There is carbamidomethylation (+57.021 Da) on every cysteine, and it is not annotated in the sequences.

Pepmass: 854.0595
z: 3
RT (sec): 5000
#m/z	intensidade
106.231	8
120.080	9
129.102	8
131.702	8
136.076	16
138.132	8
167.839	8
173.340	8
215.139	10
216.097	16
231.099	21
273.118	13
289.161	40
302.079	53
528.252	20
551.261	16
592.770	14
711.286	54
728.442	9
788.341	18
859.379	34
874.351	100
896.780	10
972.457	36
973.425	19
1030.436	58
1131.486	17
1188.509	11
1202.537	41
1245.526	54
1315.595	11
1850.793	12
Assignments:
289.161	y2
551.261	y4
711.286	y5
874.351	y6
973.425	y7
1030.436	y8
1131.486	y9
1245.526	y10
788.341	b7
859.379	b8
972.457	b9
1202.537	b11
528.252	b10-H2O^2
592.770	b11-H2O^2
273.118	a3
215.139	int(IT)
216.097	int(NT)
231.099	int(ET)
120.080	immonium F
136.076	immonium Y
Match: DANEKETAITEINTGVYCFDNR
Match confidence: 99%
Next best: none
PTMs: only the fixed ones
Monoisotopic mass: 2559.1547 Da
Bond coverage: 12 of 21
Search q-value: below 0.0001
Species: Liquorilactobacillus hordei
Precursor neutral mass: 2559.157 Da
Order not shown by the fragments: D1-T7, T10-E11, F19-D20, N21-R22

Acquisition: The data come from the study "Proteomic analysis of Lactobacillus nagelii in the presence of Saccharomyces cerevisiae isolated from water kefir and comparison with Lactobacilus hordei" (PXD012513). Experimental condition: organism: Liquorilactobacillus hordei; strain: TMW 1.1822; material: whole culture cells; treatment: none (single culture); time: 10 hour; medium: water kefir medium. Proteolytic enzyme: trypsin. Instrument used: Q Exactive HF. Fragmentation used: HCD.